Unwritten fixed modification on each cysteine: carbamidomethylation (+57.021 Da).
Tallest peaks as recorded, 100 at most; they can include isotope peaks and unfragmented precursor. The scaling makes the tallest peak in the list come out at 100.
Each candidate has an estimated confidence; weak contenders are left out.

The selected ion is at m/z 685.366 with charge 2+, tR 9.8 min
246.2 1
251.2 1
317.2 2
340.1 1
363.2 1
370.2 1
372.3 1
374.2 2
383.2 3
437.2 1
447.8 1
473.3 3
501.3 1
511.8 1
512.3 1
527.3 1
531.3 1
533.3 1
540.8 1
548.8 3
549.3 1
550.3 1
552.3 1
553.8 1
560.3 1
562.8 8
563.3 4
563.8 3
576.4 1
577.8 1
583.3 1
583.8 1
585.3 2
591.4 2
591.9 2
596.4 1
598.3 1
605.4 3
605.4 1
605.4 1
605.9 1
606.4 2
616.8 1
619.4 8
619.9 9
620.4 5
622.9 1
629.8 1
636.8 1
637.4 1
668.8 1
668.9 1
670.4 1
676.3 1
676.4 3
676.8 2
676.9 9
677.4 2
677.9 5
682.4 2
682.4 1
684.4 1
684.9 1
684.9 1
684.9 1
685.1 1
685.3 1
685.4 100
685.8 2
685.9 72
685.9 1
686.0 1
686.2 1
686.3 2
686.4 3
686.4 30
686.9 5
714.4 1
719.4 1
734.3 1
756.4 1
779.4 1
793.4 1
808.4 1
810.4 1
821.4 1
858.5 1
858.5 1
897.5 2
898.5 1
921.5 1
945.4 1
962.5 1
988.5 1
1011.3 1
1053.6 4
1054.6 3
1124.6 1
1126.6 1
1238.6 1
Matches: {"MGKGVSKAVEHIN": "99%"}
Mods: none | Explained intensity: 17% | Cleavages seen: 11 of 12 | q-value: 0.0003 | Protein: Alpha-enolase (ENO1, P06733) | Residues: 58-70 | Species: Homo sapiens | Observed mass: 1368.717 Da
Assignments: 246.2 (y2), 317.2 (b3), 374.2 (b4), 383.2 (y3), 473.3 (b5), 512.3 (y4), 527.3 (y10²⁺), 560.3 (b6), 562.8 (b11²⁺), 591.4 (y11²⁺), 619.4 (b12²⁺), 619.9 (y12²⁺), 670.4 (b7-H2O), 676.4 (precursor-H2O²⁺), 682.4 (y6), 793.4 (y7-NH3), 810.4 (y7), 858.5 (b9), 897.5 (y8), 898.5 (y8 isotope), 1053.6 (y10), 1054.6 (y10 isotope), 1124.6 (b11), 1238.6 (y12)

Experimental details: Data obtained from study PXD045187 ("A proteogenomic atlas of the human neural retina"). The material is from Homo sapiens. Experimental condition: material: neural retina; clinical group: healthy (no visual impairment). Digestion enzyme: chymotrypsin. Instrument used: timsTOF Pro 2. The fragment scans are low resolution (about ±0.5 m/z).